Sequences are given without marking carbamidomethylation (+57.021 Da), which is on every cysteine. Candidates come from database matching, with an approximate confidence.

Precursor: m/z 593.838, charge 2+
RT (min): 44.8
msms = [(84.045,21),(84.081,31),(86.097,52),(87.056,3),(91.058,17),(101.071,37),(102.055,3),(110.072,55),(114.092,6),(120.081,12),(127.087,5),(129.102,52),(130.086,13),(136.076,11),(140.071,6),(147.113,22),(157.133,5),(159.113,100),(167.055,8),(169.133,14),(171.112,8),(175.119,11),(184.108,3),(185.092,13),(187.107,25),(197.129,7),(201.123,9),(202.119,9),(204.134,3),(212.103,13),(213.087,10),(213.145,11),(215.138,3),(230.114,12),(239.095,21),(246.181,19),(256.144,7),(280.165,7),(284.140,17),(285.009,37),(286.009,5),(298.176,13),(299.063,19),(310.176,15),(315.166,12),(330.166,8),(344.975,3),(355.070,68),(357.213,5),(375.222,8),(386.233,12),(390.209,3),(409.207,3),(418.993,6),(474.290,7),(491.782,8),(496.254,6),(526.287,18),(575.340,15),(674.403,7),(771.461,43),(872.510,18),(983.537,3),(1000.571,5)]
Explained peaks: 147.113 (y1) | 246.181 (y2) | 375.222 (y3) | 474.290 (y4) | 575.340 (y5) | 674.403 (y6) | 771.461 (y7) | 386.233 (y7++) | 872.510 (y8) | 1000.571 (y9) | 187.107 (b2) | 315.166 (b3) | 129.102 (y1-H2O) | 130.086 (y1-NH3) | 357.213 (y3-H2O) | 983.537 (y9-NH3) | 491.782 (y9-H2O++) | 159.113 (a2) | 280.165 (int(TPV-H2O)) | 298.176 (int(TPV)) | 330.166 (int(TVE)) | 526.287 (int(PVTVE)) | 84.045 (immonium E-H2O) | 84.081 (immonium K-NH3) | 101.071 (immonium Q) | 102.055 (immonium E)
Possible identities: {"SVQTPVTVEVK": "confident, 99%"}
Elemental formula: C52H91N13O18
Theoretical neutral mass: 1185.6605 Da
Intensity explained: 50%
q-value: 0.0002
Species: Dreissena polymorpha
Observed mass: 1185.661 Da
Residues whose order the peaks leave open: S1-V2

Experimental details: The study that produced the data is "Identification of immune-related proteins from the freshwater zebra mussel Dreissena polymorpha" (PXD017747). In terms of species, the sample is from Dreissena polymorpha. Proteolytic enzyme: trypsin. The data come from Q Exactive HF.